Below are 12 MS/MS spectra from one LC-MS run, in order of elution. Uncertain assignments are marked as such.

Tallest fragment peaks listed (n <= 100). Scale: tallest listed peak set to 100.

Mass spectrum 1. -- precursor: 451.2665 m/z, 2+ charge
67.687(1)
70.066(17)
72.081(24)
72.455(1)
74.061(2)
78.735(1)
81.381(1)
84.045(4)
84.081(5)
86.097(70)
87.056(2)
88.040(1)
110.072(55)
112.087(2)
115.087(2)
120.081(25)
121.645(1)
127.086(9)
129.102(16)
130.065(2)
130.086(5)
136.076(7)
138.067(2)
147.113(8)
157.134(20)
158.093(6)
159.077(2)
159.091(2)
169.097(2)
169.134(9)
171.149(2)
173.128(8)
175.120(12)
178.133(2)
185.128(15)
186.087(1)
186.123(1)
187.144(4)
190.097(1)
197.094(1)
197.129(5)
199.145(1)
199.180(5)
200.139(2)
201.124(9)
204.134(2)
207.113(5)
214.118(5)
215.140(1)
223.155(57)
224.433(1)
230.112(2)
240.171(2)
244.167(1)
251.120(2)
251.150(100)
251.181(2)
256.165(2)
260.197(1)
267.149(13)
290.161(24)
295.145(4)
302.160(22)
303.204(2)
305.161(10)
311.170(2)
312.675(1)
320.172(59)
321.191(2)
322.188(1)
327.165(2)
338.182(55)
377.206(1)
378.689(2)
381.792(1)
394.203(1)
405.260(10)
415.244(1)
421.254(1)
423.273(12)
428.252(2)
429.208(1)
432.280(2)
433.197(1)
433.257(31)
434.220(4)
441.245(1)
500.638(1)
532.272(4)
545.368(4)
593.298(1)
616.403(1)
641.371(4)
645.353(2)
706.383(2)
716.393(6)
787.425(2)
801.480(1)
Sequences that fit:
1. LAALNDVGK picked at isotope +1, 80%
2. another sequence or form, 20%
Annotated peaks: 72.08 immonium V; 84.08 immonium K-NH3; 86.10 immonium L/I; 87.06 immonium N; 88.04 immonium D; 129.10 y1-H2O; 130.09 y1-NH3; 147.11 y1; 157.13 a2; 185.13 b2; 186.12 y2-H2O; 204.13 y2; 256.17 b3; 303.20 y3; 532.27 y5; 645.35 y6; 716.39 y7; 787.43 y8

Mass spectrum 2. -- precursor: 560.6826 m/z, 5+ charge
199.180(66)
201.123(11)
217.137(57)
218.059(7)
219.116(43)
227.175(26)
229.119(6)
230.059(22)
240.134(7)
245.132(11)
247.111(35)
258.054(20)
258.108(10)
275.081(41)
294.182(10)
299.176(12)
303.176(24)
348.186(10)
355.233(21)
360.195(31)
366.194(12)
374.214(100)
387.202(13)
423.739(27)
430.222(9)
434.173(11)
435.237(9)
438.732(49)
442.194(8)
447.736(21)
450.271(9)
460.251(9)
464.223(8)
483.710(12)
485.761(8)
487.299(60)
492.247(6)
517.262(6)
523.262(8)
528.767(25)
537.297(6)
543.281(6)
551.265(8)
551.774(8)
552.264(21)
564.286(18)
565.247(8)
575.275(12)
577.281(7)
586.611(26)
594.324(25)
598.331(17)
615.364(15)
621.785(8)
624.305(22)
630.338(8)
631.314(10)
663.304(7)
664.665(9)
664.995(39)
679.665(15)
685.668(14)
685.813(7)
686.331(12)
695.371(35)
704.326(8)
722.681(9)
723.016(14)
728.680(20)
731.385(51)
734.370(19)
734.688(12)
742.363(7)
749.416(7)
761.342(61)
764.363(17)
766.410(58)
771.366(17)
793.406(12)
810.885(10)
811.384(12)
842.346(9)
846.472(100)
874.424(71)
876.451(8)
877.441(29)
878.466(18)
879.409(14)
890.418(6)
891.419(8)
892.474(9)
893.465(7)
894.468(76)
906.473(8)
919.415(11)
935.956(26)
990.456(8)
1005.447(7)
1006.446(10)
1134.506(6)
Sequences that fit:
1. GC(+57.02)GPDKDHVYLQLHHLPSEQLAQR picked at isotope +1, 99%
PTMs: carbamidomethylation on C2
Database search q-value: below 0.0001
Annotated peaks: 218.06 b2; 275.08 b3; 303.18 y2; 355.23 internal LQL; 374.21 y3; 434.17 b8 2+; 435.24 internal HLPS; 442.19 internal PSEQ; 483.71 b9 2+; 487.30 y4; 565.25 b10 2+; 586.61 b15 3+; 598.33 y5-NH3; 615.36 y5; 621.79 b11 2+; 624.31 b16 3+; 685.67 b18 3+; 685.81 b12 2+; 728.68 b19 3+; 742.36 b13 2+; 771.37 b20 3+; 810.89 b14 2+; 811.38 b14 2+ isotope; 879.41 b15 2+; 935.96 b16 2+

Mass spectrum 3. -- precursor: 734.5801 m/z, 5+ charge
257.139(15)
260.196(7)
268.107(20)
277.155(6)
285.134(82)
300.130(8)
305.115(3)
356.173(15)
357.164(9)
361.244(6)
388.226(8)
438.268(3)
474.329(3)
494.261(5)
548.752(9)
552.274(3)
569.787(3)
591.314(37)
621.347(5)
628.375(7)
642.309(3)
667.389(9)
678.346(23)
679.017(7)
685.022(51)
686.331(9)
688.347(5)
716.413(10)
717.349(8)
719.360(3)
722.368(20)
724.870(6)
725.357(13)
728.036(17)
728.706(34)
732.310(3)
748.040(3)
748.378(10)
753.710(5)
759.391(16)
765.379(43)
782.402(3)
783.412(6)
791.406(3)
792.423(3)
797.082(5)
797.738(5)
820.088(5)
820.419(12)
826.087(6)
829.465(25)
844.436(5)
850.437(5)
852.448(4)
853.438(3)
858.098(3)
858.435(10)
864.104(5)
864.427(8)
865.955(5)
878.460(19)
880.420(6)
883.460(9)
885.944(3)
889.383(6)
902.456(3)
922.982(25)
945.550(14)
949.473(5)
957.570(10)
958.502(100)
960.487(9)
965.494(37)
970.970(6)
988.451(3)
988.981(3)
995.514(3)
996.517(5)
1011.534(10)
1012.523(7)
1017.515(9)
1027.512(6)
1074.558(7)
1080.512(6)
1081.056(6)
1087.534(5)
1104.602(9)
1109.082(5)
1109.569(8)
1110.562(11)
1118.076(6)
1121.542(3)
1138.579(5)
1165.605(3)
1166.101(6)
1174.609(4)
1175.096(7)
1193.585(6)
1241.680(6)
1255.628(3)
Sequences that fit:
1. NQGPPQVHPQKPLKDDAPNVDISNISLSSPPSYK picked at isotope +1, 85%
2. another sequence or form, 15%
PTMs: none
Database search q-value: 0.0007
Annotated peaks: 300.13 b3; 494.26 y4; 591.31 y5; 678.35 y6; 759.39 b21 3+; 765.38 y7; 797.08 b22 3+; 826.09 b23 3+; 864.10 b24 3+; 878.46 y8; 965.49 y9; 1081.06 b20 2+; 1138.58 b21 2+; 1174.61 b33 3+

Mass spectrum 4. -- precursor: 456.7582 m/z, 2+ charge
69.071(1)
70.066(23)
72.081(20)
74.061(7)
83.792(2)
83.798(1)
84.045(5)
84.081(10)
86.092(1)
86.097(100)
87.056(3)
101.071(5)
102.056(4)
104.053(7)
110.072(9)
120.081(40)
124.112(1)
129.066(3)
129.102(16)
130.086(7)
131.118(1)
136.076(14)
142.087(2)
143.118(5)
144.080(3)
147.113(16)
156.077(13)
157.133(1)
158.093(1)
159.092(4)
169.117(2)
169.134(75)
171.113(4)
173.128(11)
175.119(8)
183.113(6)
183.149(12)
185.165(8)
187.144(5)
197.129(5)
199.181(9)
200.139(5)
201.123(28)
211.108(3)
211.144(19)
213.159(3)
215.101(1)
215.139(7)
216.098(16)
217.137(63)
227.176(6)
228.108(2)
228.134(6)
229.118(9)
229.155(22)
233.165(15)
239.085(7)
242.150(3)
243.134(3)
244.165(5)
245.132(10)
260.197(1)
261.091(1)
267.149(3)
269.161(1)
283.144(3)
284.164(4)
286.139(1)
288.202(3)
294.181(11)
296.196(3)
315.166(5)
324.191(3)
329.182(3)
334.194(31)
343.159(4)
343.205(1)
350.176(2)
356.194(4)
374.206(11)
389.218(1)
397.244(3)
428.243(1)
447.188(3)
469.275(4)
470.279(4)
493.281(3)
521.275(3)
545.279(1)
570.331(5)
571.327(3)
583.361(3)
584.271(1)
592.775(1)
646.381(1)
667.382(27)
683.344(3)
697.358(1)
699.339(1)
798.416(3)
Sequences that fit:
1. LMPLYFK picked at isotope +1, 90%
PTMs: none
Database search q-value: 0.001
Annotated peaks: 70.07 immonium P; 84.08 immonium K-NH3; 86.10 immonium L/I; 104.05 immonium M; 120.08 immonium F; 129.10 y1-H2O; 130.09 y1-NH3; 136.08 immonium Y; 147.11 y1; 183.15 internal PL-CO; 211.14 internal PL; 217.14 a2; 245.13 b2; 294.18 y2; 334.19 y5 2+; 374.21 internal PLY; 521.28 internal PLYF; 570.33 y4; 667.38 y5; 798.42 y6

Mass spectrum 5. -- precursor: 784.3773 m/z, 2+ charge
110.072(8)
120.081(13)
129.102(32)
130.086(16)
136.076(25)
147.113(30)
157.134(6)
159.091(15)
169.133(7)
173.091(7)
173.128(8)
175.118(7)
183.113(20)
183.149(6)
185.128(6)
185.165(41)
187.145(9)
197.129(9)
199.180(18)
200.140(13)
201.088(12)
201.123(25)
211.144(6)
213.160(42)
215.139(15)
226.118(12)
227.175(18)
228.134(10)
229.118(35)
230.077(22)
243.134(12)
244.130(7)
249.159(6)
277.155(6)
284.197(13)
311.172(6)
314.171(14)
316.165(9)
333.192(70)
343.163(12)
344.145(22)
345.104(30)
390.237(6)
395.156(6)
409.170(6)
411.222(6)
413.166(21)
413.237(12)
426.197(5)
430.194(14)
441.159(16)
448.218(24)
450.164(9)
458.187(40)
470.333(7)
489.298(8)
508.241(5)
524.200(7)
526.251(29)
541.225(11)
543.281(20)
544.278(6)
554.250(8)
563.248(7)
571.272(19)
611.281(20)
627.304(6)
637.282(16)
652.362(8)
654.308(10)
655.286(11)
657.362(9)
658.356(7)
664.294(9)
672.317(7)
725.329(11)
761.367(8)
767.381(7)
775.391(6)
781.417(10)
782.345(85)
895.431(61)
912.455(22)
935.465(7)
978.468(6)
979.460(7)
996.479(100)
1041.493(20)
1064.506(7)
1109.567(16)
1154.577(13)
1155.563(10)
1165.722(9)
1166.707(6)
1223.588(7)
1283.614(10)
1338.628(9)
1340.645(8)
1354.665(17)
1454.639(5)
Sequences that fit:
1. LDDNLTLGNYDWK picked at isotope +1, 99%
PTMs: none
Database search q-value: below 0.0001
Annotated peaks: 129.10 y1-H2O; 130.09 y1-NH3; 136.08 immonium Y; 147.11 y1; 159.09 immonium W; 187.15 internal LT-CO; 197.13 internal LT-H2O; 200.14 internal NL-CO; 201.12 a2; 215.14 internal LT; 228.13 internal NL; 229.12 b2; 230.08 internal DN; 316.17 y2-NH3; 333.19 y2; 343.16 internal DNL; 344.15 b3; 345.10 internal DDN; 430.19 a4; 441.16 b4-NH3; 448.22 y3; 450.16 internal GNYD; 458.19 b4; 554.25 b5-NH3; 571.27 b5; 611.28 y4; 654.31 b6-H2O; 655.29 b6-NH3; 672.32 b6; 725.33 y5; 782.35 y6; 895.43 y7; 978.47 y8-H2O; 979.46 y8-NH3; 996.48 y8; 1109.57 y9; 1338.63 y11

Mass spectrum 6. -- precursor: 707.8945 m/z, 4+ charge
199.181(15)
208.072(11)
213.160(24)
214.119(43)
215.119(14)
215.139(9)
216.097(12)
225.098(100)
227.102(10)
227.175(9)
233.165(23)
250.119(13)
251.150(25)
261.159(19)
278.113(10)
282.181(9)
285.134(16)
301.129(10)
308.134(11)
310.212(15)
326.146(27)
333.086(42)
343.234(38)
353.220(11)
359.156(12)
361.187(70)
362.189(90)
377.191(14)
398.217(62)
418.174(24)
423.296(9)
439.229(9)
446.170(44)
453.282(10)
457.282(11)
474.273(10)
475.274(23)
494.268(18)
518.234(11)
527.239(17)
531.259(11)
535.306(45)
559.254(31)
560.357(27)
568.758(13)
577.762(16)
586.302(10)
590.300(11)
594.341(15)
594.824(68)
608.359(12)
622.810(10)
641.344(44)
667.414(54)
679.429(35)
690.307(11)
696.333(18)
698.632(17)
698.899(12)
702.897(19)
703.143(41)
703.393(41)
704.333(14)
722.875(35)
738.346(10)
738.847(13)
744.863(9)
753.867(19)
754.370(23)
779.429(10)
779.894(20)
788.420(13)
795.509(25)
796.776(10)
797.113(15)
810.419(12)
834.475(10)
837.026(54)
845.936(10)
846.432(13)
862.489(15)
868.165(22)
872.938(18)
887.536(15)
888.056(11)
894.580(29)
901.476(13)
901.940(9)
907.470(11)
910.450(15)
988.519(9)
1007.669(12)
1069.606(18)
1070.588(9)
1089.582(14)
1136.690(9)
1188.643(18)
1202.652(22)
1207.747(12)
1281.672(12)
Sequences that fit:
1. SHTLFGDGTHTPGVVLAEIVKPNIPVK picked at isotope +2, 99%
PTMs: none
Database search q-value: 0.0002
Annotated peaks: 225.10 b2; 308.13 b3-H2O; 310.21 internal IPV; 326.15 b3; 343.23 y3; 353.22 internal PGVV; 439.23 b4; 453.28 internal KPNI; 518.23 b10-H2O 2+; 527.24 b10 2+; 568.76 b11-H2O 2+; 577.76 b11 2+; 586.30 b5; 667.41 y6; 702.90 precursor-H2O 4+; 703.14 precursor-NH3 4+; 703.39 precursor-NH3 4+ isotope; 704.33 b14 2+; 744.86 b15-H2O 2+; 753.87 b15 2+; 754.37 b15 2+ isotope; 795.51 y7; 796.78 y23 3+; 797.11 y23 3+ isotope; 810.42 b16 2+; 834.48 y24 3+; 837.03 y16 2+; 845.94 b17 2+; 846.43 b17 2+ isotope; 868.17 y25 3+; 887.54 y17 2+; 894.58 y8; 910.45 b18 2+; 1007.67 y9; 1136.69 y10; 1207.75 y11

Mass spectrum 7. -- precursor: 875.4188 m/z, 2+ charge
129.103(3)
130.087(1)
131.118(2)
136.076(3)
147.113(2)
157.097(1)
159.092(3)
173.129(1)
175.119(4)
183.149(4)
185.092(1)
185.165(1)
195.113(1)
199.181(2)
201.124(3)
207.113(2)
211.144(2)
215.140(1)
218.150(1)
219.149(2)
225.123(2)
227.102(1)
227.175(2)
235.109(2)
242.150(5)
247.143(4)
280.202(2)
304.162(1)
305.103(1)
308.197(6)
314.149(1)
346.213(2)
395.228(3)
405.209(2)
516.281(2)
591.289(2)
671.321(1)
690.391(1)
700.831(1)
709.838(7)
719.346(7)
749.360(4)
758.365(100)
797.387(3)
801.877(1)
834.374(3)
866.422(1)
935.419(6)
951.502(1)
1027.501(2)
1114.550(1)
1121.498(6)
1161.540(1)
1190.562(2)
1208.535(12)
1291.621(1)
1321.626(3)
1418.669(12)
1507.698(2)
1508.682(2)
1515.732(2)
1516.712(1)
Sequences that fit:
1. FSPPISWTDQWTER, 75%
2. another sequence or form, 25%
Annotated peaks: 157.10 internal SP-CO; 159.09 immonium W; 173.13 internal IS-CO; 175.12 y1; 183.15 internal PI-CO; 185.09 internal SP; 195.11 internal PP; 201.12 internal IS; 207.11 a2; 211.14 internal PI; 235.11 b2; 304.16 y2; 308.20 internal PPI; 314.15 b3-H2O; 395.23 internal SPPI; 405.21 y3; 591.29 y4; 700.83 y11-H2O 2+; 709.84 y11 2+; 719.35 y5; 749.36 y12-H2O 2+; 758.37 y12 2+; 801.88 y13 2+; 834.37 y6; 935.42 y7; 1121.50 y8; 1208.54 y9; 1321.63 y10; 1418.67 y11; 1515.73 y12

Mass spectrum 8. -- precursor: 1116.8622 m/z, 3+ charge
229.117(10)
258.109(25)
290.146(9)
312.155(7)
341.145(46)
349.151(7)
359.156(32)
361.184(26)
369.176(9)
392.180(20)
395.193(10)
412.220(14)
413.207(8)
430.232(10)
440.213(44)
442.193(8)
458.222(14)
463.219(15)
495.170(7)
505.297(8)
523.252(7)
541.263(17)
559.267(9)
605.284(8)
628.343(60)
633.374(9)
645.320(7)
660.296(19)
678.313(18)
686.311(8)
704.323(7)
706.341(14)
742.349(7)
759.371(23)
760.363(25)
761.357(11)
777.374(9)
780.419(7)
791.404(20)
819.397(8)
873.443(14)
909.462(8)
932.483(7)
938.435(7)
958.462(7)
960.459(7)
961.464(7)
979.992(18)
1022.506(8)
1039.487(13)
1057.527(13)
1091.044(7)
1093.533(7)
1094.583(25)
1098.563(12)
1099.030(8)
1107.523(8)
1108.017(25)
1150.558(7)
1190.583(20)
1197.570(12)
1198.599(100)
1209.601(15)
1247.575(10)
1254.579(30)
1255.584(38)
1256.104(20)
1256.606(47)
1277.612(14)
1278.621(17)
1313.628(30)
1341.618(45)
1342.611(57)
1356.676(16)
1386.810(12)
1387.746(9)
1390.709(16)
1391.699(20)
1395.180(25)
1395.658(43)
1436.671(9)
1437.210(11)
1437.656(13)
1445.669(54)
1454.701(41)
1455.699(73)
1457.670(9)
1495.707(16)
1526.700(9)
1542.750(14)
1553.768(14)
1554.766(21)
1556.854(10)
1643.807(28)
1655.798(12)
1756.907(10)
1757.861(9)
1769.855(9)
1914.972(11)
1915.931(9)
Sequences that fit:
1. GEATVTYDDPNAAQSAITWFDGKEFQGSTIK picked at isotope +1, 99%
PTMs: none
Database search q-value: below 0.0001
Annotated peaks: 258.11 b3; 341.15 b4-H2O; 359.16 b4; 430.23 a5; 440.21 b5-H2O; 458.22 b5; 495.17 internal TYDD; 505.30 y5; 541.26 b6-H2O; 559.27 b6; 704.32 b7-H2O; 780.42 y7; 909.46 y8; 1057.53 y19 2+; 1094.58 y10; 1198.60 y22 2+; 1209.60 y11; 1247.58 y23-NH3 2+; 1256.10 y23 2+; 1256.61 y23 2+ isotope; 1313.63 y24 2+; 1356.68 y12; 1395.18 y25 2+; 1436.67 y26-H2O 2+; 1445.67 y26 2+; 1542.75 y13; 1643.81 y14; 1756.91 y15; 1914.97 y17

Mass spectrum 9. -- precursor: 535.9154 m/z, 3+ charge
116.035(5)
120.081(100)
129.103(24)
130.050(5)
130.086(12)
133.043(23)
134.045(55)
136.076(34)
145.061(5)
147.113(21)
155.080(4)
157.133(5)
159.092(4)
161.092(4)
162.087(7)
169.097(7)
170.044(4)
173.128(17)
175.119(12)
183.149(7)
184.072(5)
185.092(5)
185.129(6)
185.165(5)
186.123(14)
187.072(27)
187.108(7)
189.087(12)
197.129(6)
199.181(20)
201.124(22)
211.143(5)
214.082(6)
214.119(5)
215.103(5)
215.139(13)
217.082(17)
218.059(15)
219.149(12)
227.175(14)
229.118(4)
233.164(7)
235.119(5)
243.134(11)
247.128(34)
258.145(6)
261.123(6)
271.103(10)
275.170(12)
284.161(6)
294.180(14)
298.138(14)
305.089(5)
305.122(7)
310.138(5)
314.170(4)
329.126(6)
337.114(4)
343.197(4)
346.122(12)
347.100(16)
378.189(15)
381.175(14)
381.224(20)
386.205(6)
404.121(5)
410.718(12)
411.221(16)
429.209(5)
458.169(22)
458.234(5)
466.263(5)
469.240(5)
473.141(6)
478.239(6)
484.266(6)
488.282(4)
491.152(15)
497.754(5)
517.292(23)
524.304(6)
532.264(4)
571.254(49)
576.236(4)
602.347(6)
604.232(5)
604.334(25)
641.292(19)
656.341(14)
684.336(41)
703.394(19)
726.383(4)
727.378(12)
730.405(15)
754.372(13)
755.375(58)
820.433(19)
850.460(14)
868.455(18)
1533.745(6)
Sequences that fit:
1. C(+57.02)PAELIAISGC(+57.02)GELD picked at isotope +1, 99%
PTMs: carbamidomethylation on C1 and carbamidomethylation on C11
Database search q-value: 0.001
Annotated peaks: 116.04 y1-H2O; 133.04 a1; 134.05 y1; 229.12 y2-H2O; 247.13 y2; 258.15 internal ISG; 298.14 internal PAE; 305.09 internal SGC(+57.02); 314.17 internal AEL; 329.13 b3; 347.10 internal C(+57.02)GE; 404.12 internal GC(+57.02)GE; 411.22 internal PAEL; 458.17 b4; 524.30 internal PAELI; 571.25 b5; 656.34 a6; 684.34 b6; 727.38 a7; 755.38 b7; 868.46 b8

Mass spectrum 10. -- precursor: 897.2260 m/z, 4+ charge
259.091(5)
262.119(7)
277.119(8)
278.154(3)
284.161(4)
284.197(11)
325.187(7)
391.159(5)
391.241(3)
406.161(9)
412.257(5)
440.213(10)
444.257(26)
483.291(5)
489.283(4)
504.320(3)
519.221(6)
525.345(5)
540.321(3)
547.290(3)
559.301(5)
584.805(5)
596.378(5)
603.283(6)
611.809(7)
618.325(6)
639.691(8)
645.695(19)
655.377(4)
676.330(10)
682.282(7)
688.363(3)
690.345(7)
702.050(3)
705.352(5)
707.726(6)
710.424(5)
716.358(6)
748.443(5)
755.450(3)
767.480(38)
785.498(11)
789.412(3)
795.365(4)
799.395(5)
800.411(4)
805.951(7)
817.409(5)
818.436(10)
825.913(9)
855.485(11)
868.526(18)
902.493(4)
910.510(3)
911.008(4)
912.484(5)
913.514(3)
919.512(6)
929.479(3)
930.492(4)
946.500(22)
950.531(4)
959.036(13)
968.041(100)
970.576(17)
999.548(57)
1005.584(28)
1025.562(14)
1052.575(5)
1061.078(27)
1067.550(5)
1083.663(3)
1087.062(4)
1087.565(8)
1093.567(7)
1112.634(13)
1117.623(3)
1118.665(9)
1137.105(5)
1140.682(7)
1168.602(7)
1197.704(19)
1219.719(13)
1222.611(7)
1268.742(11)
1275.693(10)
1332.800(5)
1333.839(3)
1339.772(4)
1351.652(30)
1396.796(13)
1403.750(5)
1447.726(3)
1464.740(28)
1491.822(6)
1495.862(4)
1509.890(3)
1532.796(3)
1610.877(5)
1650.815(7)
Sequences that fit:
1. KFNVESLQFEEIWPQVDYLTIHTPLIPATR picked at isotope +1, 99%
PTMs: none
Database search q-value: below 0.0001
Annotated peaks: 259.09 internal EE; 262.12 internal FN; 277.12 internal FE; 325.19 internal PQV; 406.16 internal FEE; 440.21 internal PQVD; 444.26 y4; 489.28 b4; 547.29 b9 2+; 611.81 b10 2+; 618.33 b5; 645.70 y17 3+; 676.33 b11 2+; 705.35 b6; 707.73 y18 3+; 716.36 internal PQVDYL; 748.44 y13 2+; 767.48 y7; 805.95 y14 2+; 818.44 b7; 825.91 b13 2+; 855.49 y15 2+; 868.53 y8; 910.51 y16-H2O 2+; 911.01 y16-NH3 2+; 919.51 y16 2+; 929.48 b8-NH3; 946.50 b8; 959.04 y17-H2O 2+; 968.04 y17 2+; 1005.58 y9; 1052.58 y18-NH3 2+; 1061.08 y18 2+; 1093.57 b9; 1117.62 y19 2+; 1118.67 y10; 1219.72 y11; 1222.61 b10; 1332.80 y12; 1351.65 b11; 1464.74 b12; 1495.86 y13; 1610.88 y14; 1650.82 b13

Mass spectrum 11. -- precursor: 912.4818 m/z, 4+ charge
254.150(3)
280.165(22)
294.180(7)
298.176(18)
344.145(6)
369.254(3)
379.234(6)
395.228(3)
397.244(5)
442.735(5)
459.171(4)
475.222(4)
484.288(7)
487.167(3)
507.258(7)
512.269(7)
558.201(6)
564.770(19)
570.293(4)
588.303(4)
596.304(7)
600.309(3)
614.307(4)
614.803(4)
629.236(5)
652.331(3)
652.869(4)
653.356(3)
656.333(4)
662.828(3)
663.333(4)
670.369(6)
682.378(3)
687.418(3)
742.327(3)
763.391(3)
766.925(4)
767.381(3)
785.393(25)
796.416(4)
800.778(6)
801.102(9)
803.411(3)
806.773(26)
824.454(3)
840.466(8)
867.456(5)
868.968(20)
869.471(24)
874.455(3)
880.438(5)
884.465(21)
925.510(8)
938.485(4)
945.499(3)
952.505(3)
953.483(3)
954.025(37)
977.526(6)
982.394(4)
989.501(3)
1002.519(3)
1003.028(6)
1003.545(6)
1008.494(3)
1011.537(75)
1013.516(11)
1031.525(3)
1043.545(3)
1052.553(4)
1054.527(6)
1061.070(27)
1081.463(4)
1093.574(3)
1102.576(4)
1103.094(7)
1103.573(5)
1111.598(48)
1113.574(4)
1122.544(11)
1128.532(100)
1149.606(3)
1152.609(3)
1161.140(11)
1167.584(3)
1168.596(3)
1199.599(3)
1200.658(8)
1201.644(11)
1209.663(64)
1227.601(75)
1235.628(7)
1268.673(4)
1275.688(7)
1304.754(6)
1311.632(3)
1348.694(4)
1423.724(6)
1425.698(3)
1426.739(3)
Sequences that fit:
1. VRIDWDVEDVPVTVN(+0.98)GLGFIDRPLAATVSNTFK picked at isotope +2, 90%
PTMs: deamidation on N15
Annotated peaks: 280.17 internal PVT-H2O; 294.18 y2; 298.18 internal PVT; 344.15 internal DVE; 395.23 y3; 397.24 internal VPVT; 442.74 b7 2+; 459.17 internal DVED; 484.29 b4; 507.26 b8 2+; 512.27 internal PVTVN(+0.98); 564.77 b9 2+; 596.30 y5; 614.31 b10 2+; 652.87 y12 2+; 662.83 b11 2+; 663.33 b11 2+ isotope; 670.37 b5; 766.93 y14 2+; 767.38 b6-H2O; 785.39 b6; 796.42 y7; 803.41 b14-H2O 2+; 806.77 y23 3+; 840.47 y15 2+; 867.46 y8; 868.97 y16 2+; 869.47 y16 2+ isotope; 884.47 b7; 925.51 y17 2+; 938.49 y9; 945.50 y18-NH3 2+; 954.03 y18 2+; 1002.52 y19-H2O 2+; 1003.03 y19-NH3 2+; 1011.54 y19 2+; 1013.52 b8; 1052.55 y20-NH3 2+; 1061.07 y20 2+; 1102.58 y21-H2O 2+; 1103.09 y21-NH3 2+; 1111.60 y21 2+; 1113.57 b20 2+; 1128.53 b9; 1152.61 y22-NH3 2+; 1161.14 y22 2+; 1199.60 a10; 1200.66 y23-H2O 2+; 1209.66 y23 2+; 1227.60 b10; 1423.72 b12

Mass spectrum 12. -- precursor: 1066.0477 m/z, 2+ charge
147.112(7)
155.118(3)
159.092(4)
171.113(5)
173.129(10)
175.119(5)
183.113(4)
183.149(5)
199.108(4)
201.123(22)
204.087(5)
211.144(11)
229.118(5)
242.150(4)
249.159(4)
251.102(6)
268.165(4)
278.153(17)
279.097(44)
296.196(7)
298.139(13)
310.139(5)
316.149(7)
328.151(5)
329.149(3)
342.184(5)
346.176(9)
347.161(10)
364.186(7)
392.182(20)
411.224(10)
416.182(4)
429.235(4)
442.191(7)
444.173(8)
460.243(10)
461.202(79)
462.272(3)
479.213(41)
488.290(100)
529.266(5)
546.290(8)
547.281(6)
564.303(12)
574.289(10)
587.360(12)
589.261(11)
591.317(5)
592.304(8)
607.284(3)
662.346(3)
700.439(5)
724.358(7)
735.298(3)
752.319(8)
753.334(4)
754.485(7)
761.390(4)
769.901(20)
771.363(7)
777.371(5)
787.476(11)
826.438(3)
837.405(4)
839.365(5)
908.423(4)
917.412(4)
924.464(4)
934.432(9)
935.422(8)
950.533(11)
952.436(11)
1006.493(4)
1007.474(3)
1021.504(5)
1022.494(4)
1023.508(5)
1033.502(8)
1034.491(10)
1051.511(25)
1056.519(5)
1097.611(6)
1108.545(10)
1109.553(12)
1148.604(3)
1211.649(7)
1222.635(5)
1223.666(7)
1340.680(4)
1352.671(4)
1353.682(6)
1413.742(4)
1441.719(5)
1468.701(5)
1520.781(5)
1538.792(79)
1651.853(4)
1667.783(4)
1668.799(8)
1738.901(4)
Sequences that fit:
1. YDISLPTENFYSLVPIMK picked at isotope +1, 99%
PTMs: none
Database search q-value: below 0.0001
Annotated peaks: 147.11 y1; 171.11 internal PT-CO; 173.13 internal IS-CO; 183.11 internal IS-H2O; 183.15 internal LP-CO; 199.11 internal PT; 201.12 internal IS; 211.14 internal LP; 229.12 internal DI; 251.10 a2; 278.15 y2; 279.10 b2; 298.14 internal DIS-H2O; 310.14 internal PTE-H2O; 316.15 internal DIS; 328.15 internal PTE; 342.18 internal PIM; 364.19 a3; 392.18 b3; 429.24 internal DISL; 442.19 internal PTEN; 461.20 b4-H2O; 479.21 b4; 488.29 y4; 564.30 a5; 574.29 b5-H2O; 587.36 y5; 589.26 internal PTENF; 592.30 b5; 662.35 y11-NH3 2+; 700.44 y6; 752.32 internal PTENFY; 761.39 y13-NH3 2+; 769.90 y13 2+; 787.48 y7; 826.44 y14 2+; 950.53 y8; 1033.50 b9; 1097.61 y9; 1211.65 y10; 1340.68 y11; 1441.72 y12; 1520.78 y13-H2O; 1538.79 y13; 1651.85 y14; 1738.90 y15

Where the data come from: Biological source: Psylliodes chrysocephalus. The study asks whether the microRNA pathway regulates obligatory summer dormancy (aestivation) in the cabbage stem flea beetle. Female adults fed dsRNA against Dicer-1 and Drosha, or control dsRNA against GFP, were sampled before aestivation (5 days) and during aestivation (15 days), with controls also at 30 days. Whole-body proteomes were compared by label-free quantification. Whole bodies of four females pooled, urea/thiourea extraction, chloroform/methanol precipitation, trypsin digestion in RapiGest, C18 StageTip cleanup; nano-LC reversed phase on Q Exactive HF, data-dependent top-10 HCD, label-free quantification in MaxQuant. The sample: material: whole body, adult females (pool of 4). Digestion: trypsin. The technique used to fragment the peptides was HCD.